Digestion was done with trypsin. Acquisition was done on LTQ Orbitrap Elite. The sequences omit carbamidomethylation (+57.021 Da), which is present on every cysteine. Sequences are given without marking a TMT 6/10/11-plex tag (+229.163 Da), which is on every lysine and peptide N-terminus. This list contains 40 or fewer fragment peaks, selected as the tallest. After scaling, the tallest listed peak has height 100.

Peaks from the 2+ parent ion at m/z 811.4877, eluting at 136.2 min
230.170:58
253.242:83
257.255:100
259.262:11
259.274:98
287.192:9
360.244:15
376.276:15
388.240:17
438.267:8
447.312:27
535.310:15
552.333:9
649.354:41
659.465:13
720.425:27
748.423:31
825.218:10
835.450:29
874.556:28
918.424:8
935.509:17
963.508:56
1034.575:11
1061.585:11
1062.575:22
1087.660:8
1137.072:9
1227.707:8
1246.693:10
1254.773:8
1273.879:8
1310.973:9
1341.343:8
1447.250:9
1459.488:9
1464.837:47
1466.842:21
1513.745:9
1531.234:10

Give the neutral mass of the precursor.
From (m/z − 1.00728) × 2 we get 1620.961 Da.

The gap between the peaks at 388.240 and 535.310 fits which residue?
The gap amounts to 147.070; the matching residue is phenylalanine (F) at residue mass 147.068.

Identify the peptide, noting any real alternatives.
GTFNVSQVIAK
ID confidence: 99%

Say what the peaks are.
tag ion at 230.170, b1 at 287.192, a2 at 360.244, y1 at 376.276, b2 at 388.240, y2 at 447.312, b3 at 535.310, b4 at 649.354, y4 at 659.465, a5 at 720.425, b5 at 748.423, b6 at 835.450, y6 at 874.556, a7 at 935.509, b7 at 963.508, b8 at 1062.575, y8 at 1087.660, b10 at 1246.693

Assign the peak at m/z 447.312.
At m/z 447.312: y2, corresponding to the last 2 residues (AK), charge 1+.

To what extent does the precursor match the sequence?
Theoretical m/z = 811.4875, thus error = +0.2 ppm.

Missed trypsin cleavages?
Missed sites: 0.